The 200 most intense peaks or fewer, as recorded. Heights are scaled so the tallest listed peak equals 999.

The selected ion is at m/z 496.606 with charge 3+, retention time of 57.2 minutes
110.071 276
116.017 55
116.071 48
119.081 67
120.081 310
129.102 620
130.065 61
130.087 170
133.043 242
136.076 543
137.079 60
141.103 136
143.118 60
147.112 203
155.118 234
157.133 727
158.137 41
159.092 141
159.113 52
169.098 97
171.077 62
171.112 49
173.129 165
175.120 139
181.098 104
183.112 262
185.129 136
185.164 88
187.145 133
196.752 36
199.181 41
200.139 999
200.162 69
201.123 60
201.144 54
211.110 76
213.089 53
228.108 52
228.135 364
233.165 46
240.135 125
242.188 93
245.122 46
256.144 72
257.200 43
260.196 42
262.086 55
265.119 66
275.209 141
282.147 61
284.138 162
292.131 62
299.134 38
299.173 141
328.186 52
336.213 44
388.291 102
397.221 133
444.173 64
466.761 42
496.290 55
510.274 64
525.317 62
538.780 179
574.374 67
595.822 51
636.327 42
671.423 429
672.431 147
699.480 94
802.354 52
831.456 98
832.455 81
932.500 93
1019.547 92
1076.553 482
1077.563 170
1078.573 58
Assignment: NLAIGSTC(+57.02)PWLKK
Estimated probability: 0.99
PTMs: carbamidomethylation on C8; Molecular formula: C67H110N18O18S; Monoisotopic mass: 1486.7966 Da; Backbone bonds with an ion: 11 of 12; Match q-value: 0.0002; Protein match: Protein AMBP (AMBP, P02760); Position in protein: 46-58; Taxon: Homo sapiens; Precursor neutral mass: 1486.796 Da; Cleavage: one end was not made by the enzyme; Residues whose order the peaks leave open: N1-L2
What each peak is: 147.112 -> y1 +K, 275.209 -> y2 +K, 388.291 -> y3 +L, 574.374 -> y4 +W, 671.423 -> y5 +P, 336.213 -> y5^2+, 831.456 -> y6 +C(+57.02), 932.500 -> y7 +T, 466.761 -> y7^2+, 1019.547 -> y8 +S, 510.274 -> y8^2+, 1076.553 -> y9 +G, 538.780 -> y9^2+, 397.221 -> y10^3+ +I, 228.135 -> b2 +NL, 299.173 -> b3 +A, 129.102 -> y1-18, 130.087 -> y1-17, 257.200 -> y2-18, 211.110 -> b2-17, 282.147 -> b3-17, 200.139 -> a2, 444.173 -> C(+57.02)PW internal, 525.317 -> PWLK internal, 133.043 -> immonium C(cam), 159.092 -> immonium W, 201.144 -> a2 iso1, 672.431 -> y5 iso1, 832.455 -> y6 iso1, 1077.563 -> y9 iso1, 1078.573 -> y9 iso2

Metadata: organism=Homo sapiens. Sample conditions: material: urine; method: Orbitrap Exploris 480, FAIMS 3 compensation voltages, 180 min gradient. Peptides were produced with trypsin as the protease. Fragmentation was done with HCD.